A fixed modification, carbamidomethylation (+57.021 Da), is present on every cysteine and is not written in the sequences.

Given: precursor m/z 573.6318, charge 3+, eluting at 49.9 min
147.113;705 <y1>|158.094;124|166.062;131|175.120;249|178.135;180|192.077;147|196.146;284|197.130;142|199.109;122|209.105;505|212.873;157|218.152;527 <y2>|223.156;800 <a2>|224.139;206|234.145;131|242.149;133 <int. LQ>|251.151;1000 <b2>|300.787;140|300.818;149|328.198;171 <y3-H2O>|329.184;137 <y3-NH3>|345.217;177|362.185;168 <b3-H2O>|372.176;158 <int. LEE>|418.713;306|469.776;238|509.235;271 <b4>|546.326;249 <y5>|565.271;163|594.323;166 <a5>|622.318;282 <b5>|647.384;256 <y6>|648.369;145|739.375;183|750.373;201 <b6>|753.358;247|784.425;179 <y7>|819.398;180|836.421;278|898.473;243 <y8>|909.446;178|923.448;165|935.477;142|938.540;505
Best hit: HLEELQANHTSLQAK
P(correct): 0.99
Precursor error: -0.7 ppm
Matched intensity: 50%
Protein match: Coiled-coil domain-containing protein 93 (Ccdc93, Q5BJT7)
Taxon: Rattus norvegicus
Precursor neutral mass: 1717.874 Da
Order not shown by the fragments: H1-L2, S11-Q13

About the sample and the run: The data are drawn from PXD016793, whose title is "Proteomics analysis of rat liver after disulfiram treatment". The sample was taken from Rattus norvegicus. Sample conditions: strain: Sprague-Dawley; material: liver; treatment: none (standard diet alone); dose: 0 mg/kg body weight; medium: standard diet; time: 12 weeks. Proteins were subjected to digestion with trypsin. Tandem mass spectra were obtained on Q Exactive by means of HCD fragmentation.